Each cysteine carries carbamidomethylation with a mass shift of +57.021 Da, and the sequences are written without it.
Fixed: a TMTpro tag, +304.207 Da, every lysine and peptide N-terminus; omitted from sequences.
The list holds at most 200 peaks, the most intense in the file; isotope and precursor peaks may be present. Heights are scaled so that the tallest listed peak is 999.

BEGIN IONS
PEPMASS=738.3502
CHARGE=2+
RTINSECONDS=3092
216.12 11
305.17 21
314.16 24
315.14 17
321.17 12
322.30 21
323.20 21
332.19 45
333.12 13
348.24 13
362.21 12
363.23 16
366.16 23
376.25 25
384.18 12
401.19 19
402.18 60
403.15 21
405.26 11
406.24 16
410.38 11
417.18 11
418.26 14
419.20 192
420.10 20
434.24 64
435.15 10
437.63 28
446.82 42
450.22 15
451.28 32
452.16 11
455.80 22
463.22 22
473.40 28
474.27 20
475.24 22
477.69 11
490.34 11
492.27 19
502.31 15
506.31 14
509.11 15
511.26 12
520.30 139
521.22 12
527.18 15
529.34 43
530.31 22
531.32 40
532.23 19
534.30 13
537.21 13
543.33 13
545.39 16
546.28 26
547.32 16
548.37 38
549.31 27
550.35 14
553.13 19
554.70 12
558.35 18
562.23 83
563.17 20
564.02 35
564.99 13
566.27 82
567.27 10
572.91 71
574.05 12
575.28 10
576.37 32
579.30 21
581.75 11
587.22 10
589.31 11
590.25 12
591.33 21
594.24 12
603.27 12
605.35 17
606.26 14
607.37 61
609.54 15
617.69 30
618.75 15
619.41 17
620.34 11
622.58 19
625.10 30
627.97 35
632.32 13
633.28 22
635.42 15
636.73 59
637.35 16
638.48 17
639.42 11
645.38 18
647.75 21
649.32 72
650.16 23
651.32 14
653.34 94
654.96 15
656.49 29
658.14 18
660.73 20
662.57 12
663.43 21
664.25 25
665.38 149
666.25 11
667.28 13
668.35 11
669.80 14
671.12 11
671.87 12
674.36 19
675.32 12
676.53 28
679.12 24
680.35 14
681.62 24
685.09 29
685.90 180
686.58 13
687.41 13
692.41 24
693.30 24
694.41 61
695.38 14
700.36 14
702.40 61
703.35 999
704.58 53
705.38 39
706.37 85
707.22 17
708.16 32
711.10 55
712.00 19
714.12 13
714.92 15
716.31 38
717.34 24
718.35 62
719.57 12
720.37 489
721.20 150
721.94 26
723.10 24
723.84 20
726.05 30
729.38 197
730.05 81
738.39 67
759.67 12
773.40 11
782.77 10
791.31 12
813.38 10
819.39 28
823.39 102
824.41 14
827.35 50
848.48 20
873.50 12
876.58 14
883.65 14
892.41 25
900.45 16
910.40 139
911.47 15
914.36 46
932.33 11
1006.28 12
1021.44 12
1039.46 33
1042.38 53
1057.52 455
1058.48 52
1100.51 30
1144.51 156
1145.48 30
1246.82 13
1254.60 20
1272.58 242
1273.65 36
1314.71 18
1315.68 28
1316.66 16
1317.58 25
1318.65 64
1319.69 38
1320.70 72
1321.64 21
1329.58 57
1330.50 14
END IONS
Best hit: EQSSSSFSQGQ
Match probability: 0.99
Calculated monoisotopic mass: 1474.6861 Da
Mass error: -0.1 ppm
Matched intensity: 32%
Cleavages seen: 9 of 10
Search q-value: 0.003
Species: Homo sapiens
Measured neutral mass: 1474.686 Da
Cleavage: one end was not made by the enzyme
Stretches of unproven order: none
Fragment matches:
| m/z | ion |
|---|---|
| 332.19 | y3 |
| 419.20 | y4 |
| 566.27 | y5 |
| 653.34 | y6 |
| 827.35 | y8 |
| 914.36 | y9 |
| 1042.38 | y10 |
| 434.24 | b1 |
| 562.23 | b2 |
| 649.32 | b3 |
| 823.39 | b5 |
| 910.40 | b6 |
| 1057.52 | b7 |
| 1144.51 | b8 |
| 1272.58 | b9 |
| 1329.58 | b10 |
| 314.16 | y3-H2O |
| 402.18 | y4-NH3 |
| 718.35 | b4-H2O |
| 892.41 | b6-H2O |
| 1039.46 | b7-H2O |
| 1254.60 | b9-H2O |
| 729.38 | prec-H2O++ |
| 403.15 | y4-NH3 isotope |
| 420.10 | y4 isotope |
| 435.15 | b1 isotope |
| 563.17 | b2 isotope |
| 567.27 | y5 isotope |
| 650.16 | b3 isotope |
| 824.41 | b5 isotope |
| 911.47 | b6 isotope |
| 1058.48 | b7 isotope |
| 1145.48 | b8 isotope |
| 1273.65 | b9 isotope |
| 1330.50 | b10 isotope |

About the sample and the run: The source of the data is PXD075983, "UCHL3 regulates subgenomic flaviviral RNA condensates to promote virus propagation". The sample was taken from Homo sapiens. The study asks which host proteins associate with Zika virus subgenomic flaviviral RNA (sfRNA) during infection. HEK293 cells expressing a BoxB-tagged sfRNA or a control RNA motif together with the BASU biotin ligase were infected with Zika virus or mock-infected, and biotinylated proteins were captured on streptavidin and quantified by isobaric-labelled LC-MS/MS. Sample conditions: strain: HEK293; material: streptavidin pulldown of cell lysate; extract: biotinylated proteins (BASU proximity labelling, streptavidin enrichment); mixed conditions: ZIKV sfRNA-BoxB or control RNA motif, Zika virus or mock infection. The digest was prepared with trypsin. MS2 spectra: CID, acquired on Q Exactive HF. Fragment tolerance: 0.5 m/z.